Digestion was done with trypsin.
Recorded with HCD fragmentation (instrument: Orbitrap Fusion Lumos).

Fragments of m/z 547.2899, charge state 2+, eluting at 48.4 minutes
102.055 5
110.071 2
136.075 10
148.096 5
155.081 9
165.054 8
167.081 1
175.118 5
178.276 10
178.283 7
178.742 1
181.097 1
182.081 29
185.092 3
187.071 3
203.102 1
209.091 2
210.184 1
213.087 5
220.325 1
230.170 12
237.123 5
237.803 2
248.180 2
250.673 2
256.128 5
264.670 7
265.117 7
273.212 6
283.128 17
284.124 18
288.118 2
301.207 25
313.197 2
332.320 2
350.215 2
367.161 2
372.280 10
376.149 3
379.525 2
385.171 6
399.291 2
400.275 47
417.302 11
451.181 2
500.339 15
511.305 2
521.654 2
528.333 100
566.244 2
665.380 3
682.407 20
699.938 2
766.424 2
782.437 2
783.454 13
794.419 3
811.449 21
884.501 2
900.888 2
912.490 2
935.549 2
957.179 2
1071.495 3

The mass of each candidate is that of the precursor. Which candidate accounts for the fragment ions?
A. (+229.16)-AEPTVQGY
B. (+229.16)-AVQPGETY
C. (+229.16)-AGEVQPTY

B, sequence (+229.16)-AVQPGETY. A count of matched b and y ions gives 4 for A, 9 for B and 5 for C.

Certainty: 0.99
Peak identities: 528.33 [b3], 400.28 [b2], 182.08 [y1], 301.21 [b1], 811.45 [b6], 682.41 [b5], 284.12 [internal-PGE], 283.13 [y2], 500.34 [a3], 783.45 [a6], 230.17 [whole tag], 136.08 [Imm-Y], 372.28 [a2], 155.08 [internal-PG], 265.12 [y2-H2O], 385.17 [internal-PGET], 273.21 [a1], 102.06 [Imm-E], 187.07 [internal-GE], 794.42 [b6-NH3], 665.38 [b5-NH3], 884.50 [a7], 288.12 [internal-GET], 451.18 [y4-H2O], 566.24 [y5], 912.49 [b7], 511.31 [b3-NH3]